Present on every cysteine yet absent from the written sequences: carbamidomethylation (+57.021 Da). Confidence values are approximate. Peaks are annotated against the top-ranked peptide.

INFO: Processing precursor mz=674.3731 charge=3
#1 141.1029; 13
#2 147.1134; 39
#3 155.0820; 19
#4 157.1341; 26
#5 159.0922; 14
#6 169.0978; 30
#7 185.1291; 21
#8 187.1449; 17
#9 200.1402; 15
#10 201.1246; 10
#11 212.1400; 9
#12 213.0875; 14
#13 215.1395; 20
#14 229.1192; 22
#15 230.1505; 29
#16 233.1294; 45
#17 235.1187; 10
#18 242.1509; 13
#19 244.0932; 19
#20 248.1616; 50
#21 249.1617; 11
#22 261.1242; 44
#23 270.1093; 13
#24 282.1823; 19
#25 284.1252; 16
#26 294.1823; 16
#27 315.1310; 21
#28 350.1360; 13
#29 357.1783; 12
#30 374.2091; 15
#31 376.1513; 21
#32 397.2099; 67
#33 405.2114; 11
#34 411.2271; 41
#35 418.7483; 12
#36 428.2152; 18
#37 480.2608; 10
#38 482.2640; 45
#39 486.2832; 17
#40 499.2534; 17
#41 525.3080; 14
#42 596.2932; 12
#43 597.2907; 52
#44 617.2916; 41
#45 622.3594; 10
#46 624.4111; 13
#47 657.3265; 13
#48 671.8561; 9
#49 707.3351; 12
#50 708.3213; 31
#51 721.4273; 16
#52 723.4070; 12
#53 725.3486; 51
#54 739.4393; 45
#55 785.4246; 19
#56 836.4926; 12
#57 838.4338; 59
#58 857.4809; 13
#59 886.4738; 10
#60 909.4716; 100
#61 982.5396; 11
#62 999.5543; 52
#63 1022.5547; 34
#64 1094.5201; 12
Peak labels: [(147.1134, "y1"), (248.1616, "y2"), (411.2271, "y3"), (482.2640, "y4"), (597.2907, "y5"), (725.3486, "y6"), (838.4338, "y7"), (909.4716, "y8"), (1022.5547, "y9"), (215.1395, "b2"), (624.4111, "b6"), (739.4393, "b7"), (836.4926, "b8"), (418.7483, "b8^2"), (999.5543, "b9"), (230.1505, "y2-H2O"), (707.3351, "y6-H2O"), (708.3213, "y6-NH3"), (721.4273, "b7-H2O"), (187.1449, "a2"), (141.1029, "int(PA-CO)"), (157.1341, "int(AI-CO)"), (169.0978, "int(PA)"), (185.1291, "int(AI)"), (201.1246, "int(ID-CO)"), (213.0875, "int(DP)"), (229.1192, "int(ID)"), (233.1294, "int(PY-CO)"), (242.1509, "int(LQ)"), (244.0932, "int(QD)"), (261.1242, "int(PY)"), (282.1823, "int(PAI)"), (315.1310, "int(QDA)"), (350.1360, "int(DAY)"), (357.1783, "int(LQD)"), (374.2091, "int(PYI)"), (376.1513, "int(DPY)"), (397.2099, "int(PAID)"), (428.2152, "int(ALQD)"), (657.3265, "int(PAIDPY)")]
Candidate peptides:
#1 ITKPAIDPYIALQDAYTK - very high, 99%
Mods: none | Molecular formula: C94H149N21O28 | Monoisotopic mass: 2020.0881 Da | Error: +4.6 ppm | Share of listed intensity explained: 78% | Bond coverage: 13 of 17 | Species: Kuenenia stuttgartiensis | Measured neutral mass: 2020.097 Da | Residues the ladder does not order: I1-T2, K3-I6

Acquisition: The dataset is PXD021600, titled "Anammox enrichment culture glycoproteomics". The study covers Candidatus Kuenenia stuttgartensis and Candidatus Brocadia sapporoensis. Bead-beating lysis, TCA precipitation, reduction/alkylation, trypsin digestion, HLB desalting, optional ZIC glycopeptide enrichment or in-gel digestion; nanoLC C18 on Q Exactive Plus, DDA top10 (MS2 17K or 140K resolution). Conditions of this sample: material: enrichment culture biomass. Digestion enzyme: trypsin. The technique used to fragment the peptides was HCD.